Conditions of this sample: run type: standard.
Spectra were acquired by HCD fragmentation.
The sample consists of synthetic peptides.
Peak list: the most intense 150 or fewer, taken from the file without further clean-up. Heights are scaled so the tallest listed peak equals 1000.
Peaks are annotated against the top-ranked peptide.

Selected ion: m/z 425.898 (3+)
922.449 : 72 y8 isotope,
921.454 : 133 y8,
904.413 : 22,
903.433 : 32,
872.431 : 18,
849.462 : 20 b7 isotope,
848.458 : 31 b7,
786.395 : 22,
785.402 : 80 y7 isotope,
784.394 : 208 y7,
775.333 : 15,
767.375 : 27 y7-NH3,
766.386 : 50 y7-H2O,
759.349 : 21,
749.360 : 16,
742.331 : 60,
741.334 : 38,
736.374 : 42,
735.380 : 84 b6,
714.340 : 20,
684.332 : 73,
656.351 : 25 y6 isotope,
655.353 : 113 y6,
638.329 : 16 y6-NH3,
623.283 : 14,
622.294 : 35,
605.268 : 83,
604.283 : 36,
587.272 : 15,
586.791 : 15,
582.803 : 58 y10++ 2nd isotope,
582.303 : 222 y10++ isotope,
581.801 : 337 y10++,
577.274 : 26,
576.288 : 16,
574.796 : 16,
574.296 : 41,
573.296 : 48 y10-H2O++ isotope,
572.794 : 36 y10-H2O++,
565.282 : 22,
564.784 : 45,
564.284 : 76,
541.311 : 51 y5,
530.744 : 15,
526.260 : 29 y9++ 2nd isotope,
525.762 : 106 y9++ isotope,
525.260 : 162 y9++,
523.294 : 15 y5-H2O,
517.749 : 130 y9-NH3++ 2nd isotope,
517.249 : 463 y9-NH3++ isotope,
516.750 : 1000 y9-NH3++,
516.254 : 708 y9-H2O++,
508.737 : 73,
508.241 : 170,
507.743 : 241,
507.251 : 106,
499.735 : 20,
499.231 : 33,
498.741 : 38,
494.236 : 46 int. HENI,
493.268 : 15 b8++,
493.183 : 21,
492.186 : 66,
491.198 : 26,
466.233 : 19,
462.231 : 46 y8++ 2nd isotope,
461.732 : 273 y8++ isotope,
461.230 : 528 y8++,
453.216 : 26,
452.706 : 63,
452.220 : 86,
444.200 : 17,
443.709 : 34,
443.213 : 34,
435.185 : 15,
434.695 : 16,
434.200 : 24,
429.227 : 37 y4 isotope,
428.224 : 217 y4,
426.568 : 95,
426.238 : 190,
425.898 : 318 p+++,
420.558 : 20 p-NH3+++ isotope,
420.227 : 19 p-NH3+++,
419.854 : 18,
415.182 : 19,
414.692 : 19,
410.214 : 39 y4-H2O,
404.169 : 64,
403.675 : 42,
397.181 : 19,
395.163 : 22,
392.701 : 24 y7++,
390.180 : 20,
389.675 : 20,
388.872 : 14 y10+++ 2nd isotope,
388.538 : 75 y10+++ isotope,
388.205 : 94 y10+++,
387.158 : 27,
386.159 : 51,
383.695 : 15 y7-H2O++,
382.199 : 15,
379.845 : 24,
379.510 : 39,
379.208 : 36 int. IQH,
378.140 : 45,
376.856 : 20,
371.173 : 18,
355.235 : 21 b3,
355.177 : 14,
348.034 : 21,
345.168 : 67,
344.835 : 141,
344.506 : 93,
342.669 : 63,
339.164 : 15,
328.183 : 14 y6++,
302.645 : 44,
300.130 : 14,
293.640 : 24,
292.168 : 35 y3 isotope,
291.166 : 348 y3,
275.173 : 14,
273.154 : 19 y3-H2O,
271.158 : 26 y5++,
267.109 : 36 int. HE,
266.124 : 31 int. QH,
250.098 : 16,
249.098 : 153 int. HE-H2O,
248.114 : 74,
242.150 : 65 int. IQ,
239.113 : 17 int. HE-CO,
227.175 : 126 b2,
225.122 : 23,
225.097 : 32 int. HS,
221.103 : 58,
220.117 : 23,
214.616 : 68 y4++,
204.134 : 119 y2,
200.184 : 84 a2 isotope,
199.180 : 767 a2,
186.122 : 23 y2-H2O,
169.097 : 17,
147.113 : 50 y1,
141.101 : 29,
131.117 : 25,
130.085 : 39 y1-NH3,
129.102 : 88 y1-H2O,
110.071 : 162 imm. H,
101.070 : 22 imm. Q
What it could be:
#1 LIQHENIHSGK 99%
PTMs: none
Elemental formula: C55H90N18O17
Calculated mass: 1274.6731 Da
Intensity explained: 71%